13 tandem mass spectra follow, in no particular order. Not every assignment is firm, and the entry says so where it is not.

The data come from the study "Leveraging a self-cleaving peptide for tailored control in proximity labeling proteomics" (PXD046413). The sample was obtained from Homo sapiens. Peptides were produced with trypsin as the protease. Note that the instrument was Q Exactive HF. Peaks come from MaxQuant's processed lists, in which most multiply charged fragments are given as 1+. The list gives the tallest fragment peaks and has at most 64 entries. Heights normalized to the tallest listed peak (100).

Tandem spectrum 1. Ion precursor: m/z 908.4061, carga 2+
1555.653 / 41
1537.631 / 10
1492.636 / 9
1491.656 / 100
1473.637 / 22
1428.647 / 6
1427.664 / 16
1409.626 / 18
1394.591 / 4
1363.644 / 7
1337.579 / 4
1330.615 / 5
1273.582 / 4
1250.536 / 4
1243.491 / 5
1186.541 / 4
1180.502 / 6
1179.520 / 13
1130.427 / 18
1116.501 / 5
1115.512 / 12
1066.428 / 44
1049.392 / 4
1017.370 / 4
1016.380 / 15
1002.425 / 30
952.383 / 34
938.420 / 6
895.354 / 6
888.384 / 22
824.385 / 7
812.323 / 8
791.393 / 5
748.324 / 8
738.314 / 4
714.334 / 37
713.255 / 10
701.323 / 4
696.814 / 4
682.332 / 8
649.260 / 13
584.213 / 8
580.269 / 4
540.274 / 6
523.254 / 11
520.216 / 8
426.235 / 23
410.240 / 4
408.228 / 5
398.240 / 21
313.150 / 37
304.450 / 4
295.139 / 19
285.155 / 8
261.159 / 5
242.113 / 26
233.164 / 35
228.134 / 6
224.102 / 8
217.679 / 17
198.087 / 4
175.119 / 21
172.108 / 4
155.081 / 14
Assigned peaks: 175.119 y_1 +R, 584.213 y_4 +M[Dioxidation]MD, 713.255 y_5 +E, 812.323 y_6 +V, 1016.380 y_8 +GM[Oxidation], 1130.427 y_9 +N, 1555.653 y_14, 261.159 b_2 +FI, 952.383 y_8-CH4SO, 1066.428 y_9-CH4SO, 649.260 y_11-NH3++, 1337.579 y_12-CH4SO, 1394.591 y_13-CH4SO, 1491.656 y_14-CH4SO, 1537.631 y_14-H2O, 233.164 a_2, 224.102 int. PGS-H2O, 242.113 int. PGS, 285.155 int. LNG, 313.150 int. PGSA, 426.235 int. PGSAL, 540.274 int. PGSALN
Top candidate: FIPGSALNGM[Oxidation]VEM[Dioxidation]MDR
Assignment confidence: 45%
Close rivals: FIPGSALNGM[Oxidation]VEMM[Dioxidation]DR [40%]
The site of the modification is ambiguous.
Protein: Isoleucine--tRNA ligase, mitochondrial (IARS2, Q9NSE4)
Species: Homo sapiens

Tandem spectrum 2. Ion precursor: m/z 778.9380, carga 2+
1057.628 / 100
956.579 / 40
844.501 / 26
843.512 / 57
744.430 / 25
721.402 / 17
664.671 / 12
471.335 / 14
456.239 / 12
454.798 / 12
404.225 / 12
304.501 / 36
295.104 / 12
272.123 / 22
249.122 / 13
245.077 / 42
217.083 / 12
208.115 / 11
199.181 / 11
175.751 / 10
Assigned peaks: 404.225 y_3 +TNR[Methyl], 744.430 y_6 +NIL, 843.512 y_7 +V, 956.579 y_8 +I, 1057.628 y_9 +T, 272.123 b_3 +GVD, 245.077 int. DE
Top candidate: GVDEVTIVNILTNR[Methyl]
Assignment confidence: 40%
Close rivals: other [60%]

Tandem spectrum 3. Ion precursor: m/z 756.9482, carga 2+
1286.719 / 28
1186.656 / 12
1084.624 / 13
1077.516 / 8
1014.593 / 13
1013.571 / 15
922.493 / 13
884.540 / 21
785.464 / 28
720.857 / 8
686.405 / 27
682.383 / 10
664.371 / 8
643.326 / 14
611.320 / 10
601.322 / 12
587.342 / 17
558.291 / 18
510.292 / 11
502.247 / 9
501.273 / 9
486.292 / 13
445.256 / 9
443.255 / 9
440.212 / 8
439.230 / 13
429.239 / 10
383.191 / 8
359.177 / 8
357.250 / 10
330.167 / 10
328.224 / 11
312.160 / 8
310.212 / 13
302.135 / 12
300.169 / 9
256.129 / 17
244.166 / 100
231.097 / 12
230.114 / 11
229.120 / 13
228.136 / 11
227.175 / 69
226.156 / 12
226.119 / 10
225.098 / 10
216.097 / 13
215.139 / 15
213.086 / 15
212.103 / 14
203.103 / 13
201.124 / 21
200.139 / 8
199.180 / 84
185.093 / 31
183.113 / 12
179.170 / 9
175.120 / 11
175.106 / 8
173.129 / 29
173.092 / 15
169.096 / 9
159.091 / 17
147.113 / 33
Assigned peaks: 147.113 y_1 +K, 244.166 y_2 +P, 357.250 y_3 +I, 486.292 y_4 +E, 587.342 y_5 +T, 686.405 y_6 +V, 884.540 y_8 +VV, 1084.624 y_10 +AE, 1286.719 y_12 +TT, 227.175 b_2 +LL, 328.224 b_3 +T, 226.156 y_2-H2O, 310.212 b_3-H2O, 199.180 a_2, 173.092 int. TA, 173.129 int. VT-CO, 175.106 int. TT-CO, 183.113 int. VT-H2O, 185.093 int. TT-H2O, 201.124 int. VT, 203.103 int. TT, 213.086 int. TE-H2O, 215.139 int. LT, 229.120 int. EV, 231.097 int. TE, 302.135 int. TAE, 330.167 int. VTE
Top candidate: LLTTAEVVVTEIPK
Assignment confidence: 99%
Mass error: +0.5 ppm
Bonds covered: 10 of 13
Protein: 60 kDa heat shock protein, mitochondrial (HSPD1, P10809)
Species: Homo sapiens

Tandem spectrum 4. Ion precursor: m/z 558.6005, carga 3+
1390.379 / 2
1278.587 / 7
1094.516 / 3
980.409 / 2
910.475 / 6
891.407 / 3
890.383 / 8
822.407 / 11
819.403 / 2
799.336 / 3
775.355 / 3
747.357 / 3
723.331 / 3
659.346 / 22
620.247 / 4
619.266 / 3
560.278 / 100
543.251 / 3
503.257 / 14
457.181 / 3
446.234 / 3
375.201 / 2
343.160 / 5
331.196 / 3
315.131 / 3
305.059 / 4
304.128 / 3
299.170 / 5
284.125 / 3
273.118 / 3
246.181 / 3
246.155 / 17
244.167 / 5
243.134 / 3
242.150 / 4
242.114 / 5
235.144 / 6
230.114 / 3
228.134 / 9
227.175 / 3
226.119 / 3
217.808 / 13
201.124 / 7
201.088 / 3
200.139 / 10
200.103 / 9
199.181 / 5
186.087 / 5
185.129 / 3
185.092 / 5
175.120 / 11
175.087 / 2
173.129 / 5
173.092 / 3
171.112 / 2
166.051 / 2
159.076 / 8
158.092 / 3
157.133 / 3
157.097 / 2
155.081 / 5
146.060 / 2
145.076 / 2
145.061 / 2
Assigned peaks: nothing assigned
Top candidate: no peptide assigned

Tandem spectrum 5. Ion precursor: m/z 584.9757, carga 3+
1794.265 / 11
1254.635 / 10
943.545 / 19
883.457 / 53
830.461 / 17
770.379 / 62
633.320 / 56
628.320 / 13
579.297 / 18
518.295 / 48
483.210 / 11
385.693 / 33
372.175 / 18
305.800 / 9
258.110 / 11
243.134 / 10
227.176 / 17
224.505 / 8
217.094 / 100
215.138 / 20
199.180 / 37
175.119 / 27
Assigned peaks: 175.119 y_1 +R, 518.295 y_4 +LE[Methyl]S, 633.320 y_5 +D, 770.379 y_6 +H, 385.693 y_6++, 883.457 y_7 +L, 1254.635 y_10 +EEI, 579.297 precursor-NH3+++, 199.180 int. IL-CO, 215.138 int. EL-CO, 227.176 int. IL, 243.134 int. EL, 258.110 int. QE, 372.175 int. ELE
Top candidate: KQELEEILHDLE[Methyl]SR
Assignment confidence: 85%
Close rivals: other [15%]
Mass error: -0.1 ppm
Bonds covered: 6 of 13
Protein: Myosin-10 (MYH10, P35580)
Species: Homo sapiens

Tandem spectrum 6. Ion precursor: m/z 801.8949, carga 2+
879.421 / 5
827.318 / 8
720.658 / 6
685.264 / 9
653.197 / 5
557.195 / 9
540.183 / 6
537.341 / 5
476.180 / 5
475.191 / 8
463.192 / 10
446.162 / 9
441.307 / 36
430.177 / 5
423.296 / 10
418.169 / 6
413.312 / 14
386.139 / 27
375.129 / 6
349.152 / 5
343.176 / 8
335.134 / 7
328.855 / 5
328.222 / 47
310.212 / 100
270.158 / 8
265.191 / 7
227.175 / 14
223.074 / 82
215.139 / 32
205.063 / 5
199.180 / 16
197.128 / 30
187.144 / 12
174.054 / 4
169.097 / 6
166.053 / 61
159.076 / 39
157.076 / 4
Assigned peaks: 166.053 y_1 +M[Oxidation], 223.074 y_2 +G, 386.139 y_3 +Y, 685.264 y_7, 215.139 b_2 +IT, 328.222 b_3 +L, 441.307 b_4 +I, 159.076 y_2-CH4SO, 205.063 y_2-H2O, 197.128 b_2-H2O, 310.212 b_3-H2O, 423.296 b_4-H2O, 187.144 a_2, 413.312 a_4, 199.180 int. LI-CO, 227.175 int. LI, 335.134 int. GNY, 349.152 int. YGAG
Top candidate: ITLIIGGSYGAGNYGM[Oxidation]
Assignment confidence: 99%
Mass error: -0.4 ppm
Bonds covered: 7 of 15
Protein: Methylcrotonoyl-CoA carboxylase beta chain, mitochondrial (MCCC2, Q9HCC0)
Species: Homo sapiens

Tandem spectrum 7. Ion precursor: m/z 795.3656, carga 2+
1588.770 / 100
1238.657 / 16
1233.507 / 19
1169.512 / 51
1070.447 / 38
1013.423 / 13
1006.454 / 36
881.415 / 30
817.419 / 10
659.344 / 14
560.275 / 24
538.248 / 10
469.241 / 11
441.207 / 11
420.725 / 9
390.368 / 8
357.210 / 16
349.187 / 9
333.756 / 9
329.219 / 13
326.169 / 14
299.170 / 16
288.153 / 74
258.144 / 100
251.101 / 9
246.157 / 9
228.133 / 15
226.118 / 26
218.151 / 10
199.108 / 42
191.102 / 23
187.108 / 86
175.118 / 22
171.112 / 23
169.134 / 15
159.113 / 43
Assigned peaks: 218.151 y_2 +AK, 1013.423 y_9, 1070.447 y_10 +G, 1233.507 y_11 +Y, 187.108 b_2 +SV, 258.144 b_3 +A, 357.210 b_4 +V, 1006.454 y_10-CH4SO, 1169.512 y_11-CH4SO, 159.113 a_2, 329.219 a_4
Top candidate: SVAVYGGGSM[Oxidation]W[Trp->Kynurenin]EQAK
Assignment confidence: 35%
Close rivals: other [65%]

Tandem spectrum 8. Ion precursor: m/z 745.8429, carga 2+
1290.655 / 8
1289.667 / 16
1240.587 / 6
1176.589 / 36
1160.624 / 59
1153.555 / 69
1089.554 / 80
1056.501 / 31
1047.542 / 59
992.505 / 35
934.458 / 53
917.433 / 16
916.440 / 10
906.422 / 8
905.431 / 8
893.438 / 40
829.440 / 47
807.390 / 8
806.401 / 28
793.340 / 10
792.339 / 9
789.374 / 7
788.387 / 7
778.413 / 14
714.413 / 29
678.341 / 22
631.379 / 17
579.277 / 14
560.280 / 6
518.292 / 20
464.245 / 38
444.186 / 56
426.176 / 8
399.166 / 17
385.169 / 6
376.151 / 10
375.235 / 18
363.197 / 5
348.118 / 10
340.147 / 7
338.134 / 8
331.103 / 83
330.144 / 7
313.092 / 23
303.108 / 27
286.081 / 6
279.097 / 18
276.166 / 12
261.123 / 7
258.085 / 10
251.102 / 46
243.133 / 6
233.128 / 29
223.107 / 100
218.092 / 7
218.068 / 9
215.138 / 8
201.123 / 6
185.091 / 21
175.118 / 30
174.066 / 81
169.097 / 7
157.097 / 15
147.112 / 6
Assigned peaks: 175.118 y_1 +R, 375.235 y_3 +SI, 518.292 y_4 +E[Methyl], 631.379 y_5 +L, 778.413 y_6 +M[Oxidation], 893.438 y_7 +D, 1056.501 y_8 +Y, 1153.555 y_9 +P, 1240.587 y_10 +S, 251.102 b_2 +SY, 338.134 b_3 +S, 714.413 y_6-CH4SO, 829.440 y_7-CH4SO, 992.505 y_8-CH4SO, 1089.554 y_9-CH4SO, 1176.589 y_10-CH4SO, 223.107 a_2, 376.151 int. PYD
Top candidate: SYSPYDM[Oxidation]LE[Methyl]SIR
Assignment confidence: 90%
Mass error: -3.1 ppm
Bonds covered: 9 of 11

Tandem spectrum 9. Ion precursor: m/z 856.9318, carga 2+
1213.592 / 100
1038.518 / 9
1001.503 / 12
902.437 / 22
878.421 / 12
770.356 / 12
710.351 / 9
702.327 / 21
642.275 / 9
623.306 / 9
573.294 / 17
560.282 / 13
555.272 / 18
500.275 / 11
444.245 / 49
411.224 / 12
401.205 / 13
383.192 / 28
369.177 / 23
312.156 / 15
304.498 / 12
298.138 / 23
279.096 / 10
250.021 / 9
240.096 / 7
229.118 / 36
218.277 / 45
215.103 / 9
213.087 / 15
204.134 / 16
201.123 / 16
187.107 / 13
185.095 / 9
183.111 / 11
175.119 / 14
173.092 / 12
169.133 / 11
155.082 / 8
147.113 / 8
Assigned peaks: 147.113 y_1 +K, 204.134 y_2 +G, 444.245 y_4 +PE[Methyl], 573.294 y_5 +E, 702.327 y_6 +E, 902.437 y_8 +SI, 1001.503 y_9 +V, 1213.592 y_11 +PD, 229.118 b_2 +ID, 500.275 b_5 +VTA, 187.107 y_2-NH3, 555.272 y_5-H2O, 411.224 b_4-H2O, 201.123 a_2, 155.082 int. TA-H2O, 173.092 int. TA, 213.087 int. PD, 215.103 int. DV, 298.138 int. PE[Methyl]G, 312.156 int. PDV, 383.192 int. APDV
Top candidate: IDVTAPDVSIEEPE[Methyl]GK
Assignment confidence: 85%
Close rivals: other [15%]
Mass error: -1.5 ppm
Bonds covered: 9 of 15
Protein: Neuroblast differentiation-associated protein AHNAK (AHNAK, Q09666)
Species: Homo sapiens

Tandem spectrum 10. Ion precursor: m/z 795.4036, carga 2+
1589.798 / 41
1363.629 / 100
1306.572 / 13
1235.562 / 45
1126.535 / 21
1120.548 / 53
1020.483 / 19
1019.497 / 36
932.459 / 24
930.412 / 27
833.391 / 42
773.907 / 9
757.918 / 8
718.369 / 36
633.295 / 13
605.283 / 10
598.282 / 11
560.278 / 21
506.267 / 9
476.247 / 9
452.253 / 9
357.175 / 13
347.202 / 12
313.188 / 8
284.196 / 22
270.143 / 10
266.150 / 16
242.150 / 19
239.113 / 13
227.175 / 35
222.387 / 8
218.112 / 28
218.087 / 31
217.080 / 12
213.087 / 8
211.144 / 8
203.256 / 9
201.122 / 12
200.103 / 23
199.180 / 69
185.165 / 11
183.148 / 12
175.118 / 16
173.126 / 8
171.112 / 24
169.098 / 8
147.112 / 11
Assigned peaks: 175.118 y_1 +R, 476.247 y_4 +E[Methyl]TG, 605.283 y_5 +E, 718.369 y_6 +L, 833.391 y_7 +D, 932.459 y_8 +V, 1019.497 y_9 +S, 1120.548 y_10 +T, 1235.562 y_11 +D, 1363.629 y_13 +GA, 227.175 b_2 +IL, 284.196 b_3 +G, 452.253 b_5-H2O, 199.180 a_2, 1589.798 precursor, 171.112 int. LG, 217.080 int. DT, 242.150 int. LGA, 357.175 int. LGAD
Top candidate: ILGADTSVDLEE[Methyl]TGR
Assignment confidence: 35%
Close rivals: ILGADTSVDLEETGR[Methyl] [5%]; other [60%]
The site of the modification is ambiguous.

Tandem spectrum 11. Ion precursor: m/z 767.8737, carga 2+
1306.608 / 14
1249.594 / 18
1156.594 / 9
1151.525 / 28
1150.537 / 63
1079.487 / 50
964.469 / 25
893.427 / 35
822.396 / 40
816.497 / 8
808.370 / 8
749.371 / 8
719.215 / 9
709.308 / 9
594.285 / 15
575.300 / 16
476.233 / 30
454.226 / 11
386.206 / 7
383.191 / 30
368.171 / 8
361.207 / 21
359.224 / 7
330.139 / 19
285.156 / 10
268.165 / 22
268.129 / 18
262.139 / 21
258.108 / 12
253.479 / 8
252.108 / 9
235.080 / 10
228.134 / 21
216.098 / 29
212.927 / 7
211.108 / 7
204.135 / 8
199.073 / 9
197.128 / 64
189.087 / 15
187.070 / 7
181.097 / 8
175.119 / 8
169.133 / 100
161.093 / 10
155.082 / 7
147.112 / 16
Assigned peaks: 147.112 y_1 +K, 262.139 y_2 +D, 361.207 y_3 +V, 476.233 y_4 +D, 575.300 y_5 +V, 822.396 y_7 +GW[Trp->Kynurenin], 893.427 y_8 +A, 964.469 y_9 +A, 1079.487 y_10 +D, 1150.537 y_11 +A, 1249.594 y_12 +V, 189.087 b_2 +TS, 268.129 b_3-H2O, 161.093 a_2, 169.133 int. PV-CO, 187.070 int. AD, 197.128 int. PV, 258.108 int. ADA, 268.165 int. PVA, 383.191 int. PVAD, 454.226 int. PVADA
Top candidate: TSPVADAAGW[Trp->Kynurenin]VDVDK
Assignment confidence: 90%
Mass error: +1.1 ppm
Bonds covered: 12 of 14
Protein: Sulfide:quinone oxidoreductase, mitochondrial (SQOR, Q9Y6N5)
Species: Homo sapiens

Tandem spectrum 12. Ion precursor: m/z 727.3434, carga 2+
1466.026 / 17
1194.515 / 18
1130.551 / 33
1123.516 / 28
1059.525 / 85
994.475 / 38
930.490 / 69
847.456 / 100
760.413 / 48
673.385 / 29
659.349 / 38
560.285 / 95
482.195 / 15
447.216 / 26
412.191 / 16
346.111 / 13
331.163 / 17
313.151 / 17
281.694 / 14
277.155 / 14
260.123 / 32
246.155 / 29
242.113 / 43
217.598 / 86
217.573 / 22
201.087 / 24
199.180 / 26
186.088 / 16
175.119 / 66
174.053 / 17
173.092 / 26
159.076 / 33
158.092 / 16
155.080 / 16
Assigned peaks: 175.119 y_1 +R, 447.216 y_3 +E[Methyl]E, 673.385 y_5 +IL, 760.413 y_6 +S, 847.456 y_7 +S, 994.475 y_8 +M[Oxidation], 1123.516 y_9 +E, 159.076 b_2 +TG, 260.123 b_3 +T, 331.163 b_4 +A, 158.092 y_1-NH3, 930.490 y_8-CH4SO, 1059.525 y_9-CH4SO, 242.113 b_3-H2O, 313.151 b_4-H2O, 155.080 int. TA-H2O, 173.092 int. TA, 201.087 int. AE
Top candidate: TGTAEM[Oxidation]SSILE[Methyl]ER
Assignment confidence: 45%
Close rivals: TGTAEM[Oxidation]SSILEE[Methyl]R [45%]
The site of the modification is ambiguous.
Protein: ATP synthase F(1) complex subunit alpha, mitochondrial (ATP5F1A, P25705)
Species: Homo sapiens

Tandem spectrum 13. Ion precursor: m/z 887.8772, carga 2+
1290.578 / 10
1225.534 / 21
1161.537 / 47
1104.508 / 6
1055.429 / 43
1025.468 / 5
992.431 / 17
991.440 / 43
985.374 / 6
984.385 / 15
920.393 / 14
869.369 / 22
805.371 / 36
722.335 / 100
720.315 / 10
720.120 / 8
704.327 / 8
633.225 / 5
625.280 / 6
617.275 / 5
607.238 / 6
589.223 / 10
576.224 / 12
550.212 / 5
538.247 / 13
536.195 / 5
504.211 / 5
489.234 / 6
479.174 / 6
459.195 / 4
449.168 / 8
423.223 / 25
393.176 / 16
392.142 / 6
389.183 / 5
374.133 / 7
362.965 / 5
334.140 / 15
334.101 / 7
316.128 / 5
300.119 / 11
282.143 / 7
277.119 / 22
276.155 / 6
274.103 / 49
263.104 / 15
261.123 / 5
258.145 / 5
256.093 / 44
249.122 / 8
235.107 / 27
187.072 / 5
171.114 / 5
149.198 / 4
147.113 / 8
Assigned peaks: 147.113 y_1 +K, 276.155 y_2 +E, 423.223 y_3 +F, 538.247 y_4 +D, 625.280 y_5 +S, 722.335 y_6 +P, 869.369 y_7 +M[Oxidation], 984.385 y_8 +D, 1055.429 y_9 +A, 1225.534 y_11 +GI, 274.103 b_3 +ASD, 550.212 b_5 +FE, 607.238 b_6 +G, 720.315 b_7 +I, 258.145 y_2-H2O, 704.327 y_6-H2O, 805.371 y_7-CH4SO, 920.393 y_8-CH4SO, 991.440 y_9-CH4SO, 1161.537 y_11-CH4SO, 1290.578 y_12-CH4SO, 256.093 b_3-H2O, 589.223 b_6-H2O, 171.114 int. GI, 187.072 int. EG, 235.107 int. DF-CO, 249.122 int. FE-CO, 263.104 int. DF, 277.119 int. FE, 300.119 int. PSD, 316.128 int. FEG-H2O, 334.140 int. FEG, 374.133 int. DFE-H2O, 392.142 int. DFE, 449.168 int. DFEG, 479.174 int. SDFE, 576.224 int. PSDFE
Top candidate: ASDFEGIADM[Oxidation]PSDFEK
Assignment confidence: 99%
Mass error: -0.3 ppm
Bonds covered: 12 of 15
Protein: 5'-3' exoribonuclease 2 (XRN2, Q9H0D6)
Species: Homo sapiens